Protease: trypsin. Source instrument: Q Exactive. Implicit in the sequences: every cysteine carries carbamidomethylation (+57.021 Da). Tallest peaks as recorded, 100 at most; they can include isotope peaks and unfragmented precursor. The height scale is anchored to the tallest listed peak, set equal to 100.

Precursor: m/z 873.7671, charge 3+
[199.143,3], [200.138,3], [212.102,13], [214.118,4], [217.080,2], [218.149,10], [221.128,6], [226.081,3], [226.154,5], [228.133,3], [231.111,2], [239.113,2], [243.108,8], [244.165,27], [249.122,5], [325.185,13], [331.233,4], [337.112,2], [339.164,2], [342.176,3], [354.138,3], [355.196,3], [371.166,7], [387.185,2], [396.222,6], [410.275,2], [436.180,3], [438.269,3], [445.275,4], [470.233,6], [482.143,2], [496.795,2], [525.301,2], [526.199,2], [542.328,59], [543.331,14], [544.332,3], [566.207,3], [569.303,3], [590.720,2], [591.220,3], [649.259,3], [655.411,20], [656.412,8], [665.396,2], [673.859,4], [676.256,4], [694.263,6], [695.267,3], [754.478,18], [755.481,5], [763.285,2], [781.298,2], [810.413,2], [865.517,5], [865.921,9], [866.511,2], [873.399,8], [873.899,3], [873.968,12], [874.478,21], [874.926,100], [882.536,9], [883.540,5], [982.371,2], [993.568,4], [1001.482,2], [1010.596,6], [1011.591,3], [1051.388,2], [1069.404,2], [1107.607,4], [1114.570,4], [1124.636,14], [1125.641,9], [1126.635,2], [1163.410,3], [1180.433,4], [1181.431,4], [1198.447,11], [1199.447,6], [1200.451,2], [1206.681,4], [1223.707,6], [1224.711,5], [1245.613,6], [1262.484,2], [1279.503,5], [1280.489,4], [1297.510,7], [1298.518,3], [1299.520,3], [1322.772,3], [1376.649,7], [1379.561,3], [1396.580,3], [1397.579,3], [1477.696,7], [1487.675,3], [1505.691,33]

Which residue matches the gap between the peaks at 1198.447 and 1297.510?
The gap equals 99.063 and corresponds to valine (V), which has a residue mass of 99.068.

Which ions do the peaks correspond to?
int(VV): 199.143
y2-H2O: 200.138
int(PN): 212.102
int(VN): 214.118
int(SE): 217.080
y2: 218.149
a2: 221.128
int(QV): 228.133
b2-H2O: 231.111
int(NQ): 243.108
b2: 249.122
int(LPN): 325.185
y3: 331.233
int(VNQ): 342.176
int(NQQ): 371.166
int(PNIA): 396.222
int(QVLP): 438.269
y4: 445.275
int(VNQQ): 470.233
y5-NH3: 525.301
y5: 542.328
y5 M+1: 543.331
y5 M+2: 544.332
b5: 566.207
y6: 655.411
y6 M+1: 656.412
b7-H2O: 676.256
b7: 694.263
b7 M+1: 695.267
y7: 754.478
y7 M+1: 755.481
b8-H2O: 763.285
b8: 781.298
y8-NH3: 865.517
y8: 882.536
y8 M+1: 883.540
b10: 982.371
y9-NH3: 993.568
y9: 1010.596
y9 M+1: 1011.591
b11-H2O: 1051.388
b11: 1069.404
y10-NH3: 1107.607
y10: 1124.636
y10 M+1: 1125.641
y10 M+2: 1126.635
b12-H2O: 1180.433
b12-H2O M+1: 1181.431
b12: 1198.447
b12 M+1: 1199.447
b12 M+2: 1200.451
y11-NH3: 1206.681
y11: 1223.707
y11 M+1: 1224.711
b13-H2O: 1279.503
b13-NH3: 1280.489
b13: 1297.510
b13 M+1: 1298.518
b13 M+2: 1299.520
y12: 1322.772
b14-NH3: 1379.561
b14: 1396.580
b14 M+1: 1397.579

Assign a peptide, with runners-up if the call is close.
#1 FTSDDGASSNSEVVVNQQVLPNIAK 99%

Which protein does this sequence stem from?
Phosphopantothenate--cysteine ligase (PPCS, A0A671W681), residues 114 to 138.

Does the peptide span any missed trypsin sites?
It has none.

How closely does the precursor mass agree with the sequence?
The mass error is -1.1 ppm, as the calculated m/z is 873.7681.